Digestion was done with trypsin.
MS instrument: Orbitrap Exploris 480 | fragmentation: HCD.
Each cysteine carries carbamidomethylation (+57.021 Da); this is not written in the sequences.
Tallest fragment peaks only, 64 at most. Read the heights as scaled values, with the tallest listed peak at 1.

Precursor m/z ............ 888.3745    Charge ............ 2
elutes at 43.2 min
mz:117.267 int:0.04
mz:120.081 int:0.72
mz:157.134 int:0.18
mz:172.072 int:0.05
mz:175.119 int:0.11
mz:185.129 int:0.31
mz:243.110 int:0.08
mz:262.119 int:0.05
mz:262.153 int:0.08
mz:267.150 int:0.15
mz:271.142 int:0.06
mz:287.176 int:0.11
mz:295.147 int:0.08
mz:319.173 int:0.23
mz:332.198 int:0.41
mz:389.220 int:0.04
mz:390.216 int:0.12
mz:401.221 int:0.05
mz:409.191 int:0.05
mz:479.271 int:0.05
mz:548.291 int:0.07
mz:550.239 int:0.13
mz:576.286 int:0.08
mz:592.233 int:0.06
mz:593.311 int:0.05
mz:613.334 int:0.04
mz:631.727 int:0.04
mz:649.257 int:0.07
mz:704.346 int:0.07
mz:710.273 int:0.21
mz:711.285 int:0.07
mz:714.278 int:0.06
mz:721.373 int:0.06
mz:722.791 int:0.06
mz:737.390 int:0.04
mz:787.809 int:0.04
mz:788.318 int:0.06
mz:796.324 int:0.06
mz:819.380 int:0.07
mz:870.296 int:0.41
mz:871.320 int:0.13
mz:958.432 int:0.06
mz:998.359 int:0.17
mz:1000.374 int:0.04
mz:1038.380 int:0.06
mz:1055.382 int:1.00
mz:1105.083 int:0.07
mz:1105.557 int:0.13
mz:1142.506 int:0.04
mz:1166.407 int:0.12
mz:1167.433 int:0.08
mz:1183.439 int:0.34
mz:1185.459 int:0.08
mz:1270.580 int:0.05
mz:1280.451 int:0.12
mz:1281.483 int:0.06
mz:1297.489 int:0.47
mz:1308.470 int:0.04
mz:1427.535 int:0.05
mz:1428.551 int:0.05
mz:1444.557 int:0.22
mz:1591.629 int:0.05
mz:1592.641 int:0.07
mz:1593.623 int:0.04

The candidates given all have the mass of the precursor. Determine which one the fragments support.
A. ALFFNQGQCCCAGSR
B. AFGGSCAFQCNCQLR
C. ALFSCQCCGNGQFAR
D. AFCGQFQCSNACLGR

A, ALFFNQGQCCCAGSR. Matched b and y ions by option: 22 for A, 2 for B, 7 for C and 3 for D.

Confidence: firm, 99%
Assignments:
imm. F: 120.081
a2: 157.134
y1: 175.119
b2: 185.129
int. NQ: 243.110
int. FN: 262.119
y2: 262.153
int. FF-CO: 267.150
int. FF: 295.147
y3: 319.173
b3: 332.198
y4: 390.216
int. FFN: 409.191
b4: 479.271
y5: 550.239
b5-NH3: 576.286
y10++: 592.233
b5: 593.311
y11++: 649.257
b6-NH3: 704.346
y6: 710.273
y12-NH3++: 714.278
b6: 721.373
y12++: 722.791
y13-NH3++: 787.809
y13++: 796.324
y7: 870.296
y8: 998.359
y9: 1055.382
y10-NH3: 1166.407
y10: 1183.439
y11-NH3: 1280.451
y11: 1297.489
y12-NH3: 1427.535
y12: 1444.557
y13: 1591.629
y13 isotope: 1592.641